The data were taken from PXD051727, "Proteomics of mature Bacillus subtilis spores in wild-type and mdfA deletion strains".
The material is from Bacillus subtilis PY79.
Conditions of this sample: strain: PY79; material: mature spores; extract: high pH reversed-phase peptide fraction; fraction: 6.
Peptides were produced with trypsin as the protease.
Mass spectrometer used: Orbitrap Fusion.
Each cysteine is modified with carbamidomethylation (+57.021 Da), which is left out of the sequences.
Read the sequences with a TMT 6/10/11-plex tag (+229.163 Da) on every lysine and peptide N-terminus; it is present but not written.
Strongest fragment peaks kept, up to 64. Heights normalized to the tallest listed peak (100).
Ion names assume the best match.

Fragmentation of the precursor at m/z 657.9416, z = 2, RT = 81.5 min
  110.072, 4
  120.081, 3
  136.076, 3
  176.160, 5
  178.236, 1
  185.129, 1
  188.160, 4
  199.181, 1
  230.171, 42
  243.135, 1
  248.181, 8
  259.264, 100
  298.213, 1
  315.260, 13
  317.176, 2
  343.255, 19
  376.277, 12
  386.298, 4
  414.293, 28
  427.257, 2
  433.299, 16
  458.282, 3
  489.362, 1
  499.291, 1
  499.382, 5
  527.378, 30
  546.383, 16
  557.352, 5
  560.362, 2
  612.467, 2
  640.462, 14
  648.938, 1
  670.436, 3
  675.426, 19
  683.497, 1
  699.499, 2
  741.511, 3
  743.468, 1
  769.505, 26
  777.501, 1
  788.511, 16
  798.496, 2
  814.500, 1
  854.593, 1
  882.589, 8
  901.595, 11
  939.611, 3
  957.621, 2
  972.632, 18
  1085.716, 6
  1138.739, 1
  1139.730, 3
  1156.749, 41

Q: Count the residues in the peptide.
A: Its length is 8 residues.

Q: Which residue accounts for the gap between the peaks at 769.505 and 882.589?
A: The observed gap, 113.084, agrees with the residue mass of leucine or isoleucine (L/I), 113.084.

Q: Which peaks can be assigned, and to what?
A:
y1	376.277
y2	433.299
y3	546.383
y4	675.426
y5	788.511
y6	901.595
y7	972.632
b1	343.255
b2	414.293
b3	527.378
b4	640.462
b5	769.505
b6	882.589
b7	939.611
a1	315.260
a2	386.298
a3	499.382
a4	612.467
a5	741.511
a6	854.593
p-18^2	648.938
int. AL	185.129
int. IE	243.135
int. ALI	298.213
int. ALIE	427.257
tag ion	230.171

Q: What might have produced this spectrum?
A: LALIELGK [0.99]

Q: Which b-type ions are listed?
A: b1, b2, b3, b4, b5, b6 and b7.

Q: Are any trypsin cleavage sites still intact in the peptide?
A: There are none.

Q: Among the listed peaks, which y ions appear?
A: y1, y2, y3, y4, y5, y6 and y7.